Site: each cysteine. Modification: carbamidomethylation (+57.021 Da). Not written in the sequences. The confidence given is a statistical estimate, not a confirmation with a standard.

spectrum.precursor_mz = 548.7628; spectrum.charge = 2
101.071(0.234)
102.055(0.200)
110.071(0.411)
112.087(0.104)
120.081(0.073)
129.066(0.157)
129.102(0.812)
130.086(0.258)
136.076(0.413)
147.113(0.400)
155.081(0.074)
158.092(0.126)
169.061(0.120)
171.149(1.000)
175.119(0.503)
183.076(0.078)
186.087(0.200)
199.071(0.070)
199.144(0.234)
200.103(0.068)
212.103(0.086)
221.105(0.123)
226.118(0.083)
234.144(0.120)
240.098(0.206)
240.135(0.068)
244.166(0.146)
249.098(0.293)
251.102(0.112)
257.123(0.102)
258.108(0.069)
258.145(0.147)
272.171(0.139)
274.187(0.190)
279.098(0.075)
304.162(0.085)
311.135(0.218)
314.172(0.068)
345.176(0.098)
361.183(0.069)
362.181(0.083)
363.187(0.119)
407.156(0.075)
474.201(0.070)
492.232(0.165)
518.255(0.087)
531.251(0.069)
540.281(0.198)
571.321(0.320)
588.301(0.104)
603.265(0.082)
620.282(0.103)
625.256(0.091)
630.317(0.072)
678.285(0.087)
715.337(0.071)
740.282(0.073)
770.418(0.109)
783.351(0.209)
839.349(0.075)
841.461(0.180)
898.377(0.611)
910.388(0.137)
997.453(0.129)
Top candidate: VVDYQEESK, 99%
PTMs: none; Chemical formula: C47H73N11O19; Calculated mass: 1095.5084 Da; Precursor mass error: +2.4 ppm; Explained intensity: 47%; Protein match: Zinc finger protein 292 (ZNF292, O60281); Position in protein: 482-490; Order not shown by the fragments: none
Peak annotations: 147.113 = y1; 234.144 = y2; 363.187 = y3; 492.232 = y4; 620.282 = y5; 783.351 = y6; 898.377 = y7; 997.453 = y8; 199.144 = b2; 314.172 = b3; 129.102 = y1-H2O; 130.086 = y1-NH3; 345.176 = y3-H2O; 603.265 = y5-NH3; 171.149 = a2; 407.156 = int DYQ; 101.071 = imm Q; 102.055 = imm E; 136.076 = imm Y

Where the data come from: organism=Homo sapiens. Sample details: strain: VCaP; material: prostate cancer cell line. Digestion: trypsin. Acquisition: HCD on Q Exactive Plus.